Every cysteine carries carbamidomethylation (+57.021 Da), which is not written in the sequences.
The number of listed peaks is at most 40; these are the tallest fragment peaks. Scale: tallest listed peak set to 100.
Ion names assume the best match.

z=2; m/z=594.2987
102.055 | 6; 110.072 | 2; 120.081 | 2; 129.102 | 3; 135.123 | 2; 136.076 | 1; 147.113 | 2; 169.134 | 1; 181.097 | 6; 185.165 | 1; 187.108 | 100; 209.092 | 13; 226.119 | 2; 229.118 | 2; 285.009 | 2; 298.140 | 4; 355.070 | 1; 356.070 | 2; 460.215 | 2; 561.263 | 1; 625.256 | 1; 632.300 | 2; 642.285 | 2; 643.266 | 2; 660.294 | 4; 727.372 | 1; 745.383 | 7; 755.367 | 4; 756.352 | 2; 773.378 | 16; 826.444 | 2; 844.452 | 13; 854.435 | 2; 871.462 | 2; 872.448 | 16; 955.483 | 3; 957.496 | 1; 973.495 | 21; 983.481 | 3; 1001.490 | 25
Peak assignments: [(187.108, "y2"), (460.215, "b4"), (660.294, "b6"), (773.378, "b7"), (872.448, "b8"), (1001.490, "b9"), (298.140, "y3-H2O"), (642.285, "b6-H2O"), (643.266, "b6-NH3"), (755.367, "b7-H2O"), (756.352, "b7-NH3"), (854.435, "b8-H2O"), (983.481, "b9-H2O"), (102.055, "a1"), (632.300, "a6"), (745.383, "a7"), (844.452, "a8"), (973.495, "a9"), (229.118, "internal-VE")]
Leading candidate: ESSREALVEPA
Certainty: high
Modified residues: none
Formula: C49H82N14O20
Error: -0.1 ppm
Backbone bonds with an ion: 5 of 10
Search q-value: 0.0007
Species: Mus musculus
Peptide ends: one end was not made by the enzyme
Order not fixed by the main ion series: E1-R4, E5-A6, P10-A11

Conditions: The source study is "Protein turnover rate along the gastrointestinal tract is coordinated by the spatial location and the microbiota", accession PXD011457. Source organism: Mus musculus. The sample: treatment: germ-free. Digestion: trypsin. Fragmentation: HCD.